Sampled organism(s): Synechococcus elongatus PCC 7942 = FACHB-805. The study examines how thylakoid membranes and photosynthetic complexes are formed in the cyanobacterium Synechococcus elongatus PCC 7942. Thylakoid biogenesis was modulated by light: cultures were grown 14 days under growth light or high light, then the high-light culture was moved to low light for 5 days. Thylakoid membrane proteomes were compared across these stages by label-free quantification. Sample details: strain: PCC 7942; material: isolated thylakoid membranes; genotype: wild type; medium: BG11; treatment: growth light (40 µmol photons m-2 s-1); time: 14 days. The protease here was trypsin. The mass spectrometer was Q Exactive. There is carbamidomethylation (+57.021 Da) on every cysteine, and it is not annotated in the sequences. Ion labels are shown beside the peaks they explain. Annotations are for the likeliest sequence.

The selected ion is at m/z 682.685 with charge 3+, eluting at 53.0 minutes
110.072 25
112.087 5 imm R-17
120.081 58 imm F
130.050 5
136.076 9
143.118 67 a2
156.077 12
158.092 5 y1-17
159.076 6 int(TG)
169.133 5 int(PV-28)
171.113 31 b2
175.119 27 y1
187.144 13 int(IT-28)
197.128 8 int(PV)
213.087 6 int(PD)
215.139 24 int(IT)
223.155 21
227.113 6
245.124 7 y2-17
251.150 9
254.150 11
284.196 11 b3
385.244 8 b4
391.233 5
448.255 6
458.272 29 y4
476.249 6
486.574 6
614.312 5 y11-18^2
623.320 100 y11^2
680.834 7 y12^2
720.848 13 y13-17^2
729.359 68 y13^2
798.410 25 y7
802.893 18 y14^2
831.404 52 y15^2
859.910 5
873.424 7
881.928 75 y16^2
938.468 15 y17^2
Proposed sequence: GIITGFPDGSFRPNEPVSR (high, 99%)
Mods: none
Molecular formula: C91H140N26O28
Neutral mass: 2045.033 Da
Order taken from the database: G1-I2, G9-R12, P13-E15, P16-S18